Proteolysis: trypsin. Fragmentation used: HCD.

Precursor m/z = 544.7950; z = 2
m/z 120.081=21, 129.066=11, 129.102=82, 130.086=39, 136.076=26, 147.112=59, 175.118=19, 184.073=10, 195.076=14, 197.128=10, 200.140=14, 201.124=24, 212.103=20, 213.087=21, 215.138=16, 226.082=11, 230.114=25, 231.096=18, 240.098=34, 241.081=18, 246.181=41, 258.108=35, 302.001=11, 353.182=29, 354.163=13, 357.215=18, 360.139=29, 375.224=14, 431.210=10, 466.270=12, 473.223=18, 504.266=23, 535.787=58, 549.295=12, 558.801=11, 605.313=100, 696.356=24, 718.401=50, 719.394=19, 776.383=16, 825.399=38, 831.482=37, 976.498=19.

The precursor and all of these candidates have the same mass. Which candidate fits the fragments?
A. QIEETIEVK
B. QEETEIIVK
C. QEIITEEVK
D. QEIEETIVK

QEIITEEVK, choice C. Count the b and y ions that match: 4 for A, 4 for B, 8 for C and 5 for D.

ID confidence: 0.99
Explained peaks:
129.102,y1-H2O
130.086,y1-NH3
147.112,y1
197.128,internal IT-H2O
213.087,internal TE-H2O
215.138,internal IT
230.114,a2
231.096,internal TE
240.098,b2-H2O
241.081,b2-NH3
246.181,y2
258.108,b2
353.182,b3-H2O
354.163,b3-NH3
357.215,y3-H2O
360.139,internal TEE
375.224,y3
466.270,b4-H2O
473.223,internal ITEE
504.266,y4
535.787,p-H2O^2
605.313,y5
696.356,b6-H2O
718.401,y6
825.399,b7-H2O
831.482,y7